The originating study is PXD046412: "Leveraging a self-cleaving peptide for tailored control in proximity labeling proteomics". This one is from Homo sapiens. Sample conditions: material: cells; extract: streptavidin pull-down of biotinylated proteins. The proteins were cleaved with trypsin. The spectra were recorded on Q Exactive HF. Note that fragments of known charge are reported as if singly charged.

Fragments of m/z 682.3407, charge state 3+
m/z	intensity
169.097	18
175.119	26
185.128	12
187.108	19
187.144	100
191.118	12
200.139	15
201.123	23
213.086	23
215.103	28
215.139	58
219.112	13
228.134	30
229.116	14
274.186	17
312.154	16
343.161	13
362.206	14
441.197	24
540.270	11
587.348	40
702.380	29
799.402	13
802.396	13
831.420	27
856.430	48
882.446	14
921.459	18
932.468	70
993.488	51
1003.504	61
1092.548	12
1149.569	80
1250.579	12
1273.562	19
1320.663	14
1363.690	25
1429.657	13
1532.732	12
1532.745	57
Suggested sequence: VDINAPDVEVHGPDW(+3.99)HLK, doubtful, 35%
Observed mass: 2044.000 Da
Marked peaks:
169.097	18	?
175.119	26	?
185.128	12	?
187.108	19	a2
187.144	100	?
191.118	12	?
200.139	15	?
201.123	23	?
213.086	23	?
215.103	28	b2
215.139	58	?
219.112	13	?
228.134	30	?
229.116	14	?
274.186	17	?
312.154	16	internal PDV
343.161	13	internal DIN
362.206	14	?
441.197	24	internal PDVE
540.270	11	?
587.348	40	?
702.380	29	?
799.402	13	y6
802.396	13	y14 2+
831.420	27	?
856.430	48	y7
882.446	14	?
921.459	18	?
932.468	70	?
993.488	51	y8
1003.504	61	?
1092.548	12	y9
1149.569	80	?
1250.579	12	?
1273.562	19	?
1320.663	14	y11
1363.690	25	?
1429.657	13	?
1532.732	12	?
1532.745	57	y13